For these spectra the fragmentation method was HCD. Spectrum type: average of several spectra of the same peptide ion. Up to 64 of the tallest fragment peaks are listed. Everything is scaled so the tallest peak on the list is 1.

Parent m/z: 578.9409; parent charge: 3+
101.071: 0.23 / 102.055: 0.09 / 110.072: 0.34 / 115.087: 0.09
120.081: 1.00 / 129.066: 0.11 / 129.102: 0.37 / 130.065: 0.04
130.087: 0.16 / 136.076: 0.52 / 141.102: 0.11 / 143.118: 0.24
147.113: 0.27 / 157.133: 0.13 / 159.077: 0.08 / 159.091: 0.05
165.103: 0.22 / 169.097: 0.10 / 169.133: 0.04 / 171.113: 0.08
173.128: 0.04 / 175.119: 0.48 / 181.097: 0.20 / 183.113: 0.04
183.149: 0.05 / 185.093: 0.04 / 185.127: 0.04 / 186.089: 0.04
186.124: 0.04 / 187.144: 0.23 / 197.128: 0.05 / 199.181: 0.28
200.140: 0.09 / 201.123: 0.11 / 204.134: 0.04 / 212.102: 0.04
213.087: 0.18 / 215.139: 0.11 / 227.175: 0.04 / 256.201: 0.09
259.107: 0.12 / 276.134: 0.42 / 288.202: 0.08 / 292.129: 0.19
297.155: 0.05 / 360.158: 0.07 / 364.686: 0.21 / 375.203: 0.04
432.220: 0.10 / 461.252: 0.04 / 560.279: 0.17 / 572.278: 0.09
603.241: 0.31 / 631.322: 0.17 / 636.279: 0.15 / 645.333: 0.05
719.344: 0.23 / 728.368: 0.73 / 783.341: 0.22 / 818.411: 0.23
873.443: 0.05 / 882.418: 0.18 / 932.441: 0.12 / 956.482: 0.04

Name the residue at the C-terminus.
Arginine (R)

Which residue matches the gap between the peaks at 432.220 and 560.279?
A difference of 128.059 is observed; it matches glutamine (Q), residue mass 128.059.

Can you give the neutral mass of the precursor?
M = (m/z − 1.00728) × 3 = 1733.801 Da.

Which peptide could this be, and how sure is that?
YQPDFQDLPAQAADR
ID confidence: 99%
Competing matches: n/a

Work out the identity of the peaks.
101.071 -> immonium Q; 120.081 -> immonium F; 136.076 -> immonium Y; 175.119 -> y1; 181.097 -> y3^2; 292.129 -> b2; 297.155 -> internal PAQ; 360.158 -> internal PDF; 364.686 -> y7^2; 432.220 -> y4; 560.279 -> y5; 603.241 -> internal PDFQD; 728.368 -> y7; 956.482 -> y9

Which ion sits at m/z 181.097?
mz=181.097; ion=y3^2; description=the last 3 residues (ADR), charge 2+

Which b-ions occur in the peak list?
b2.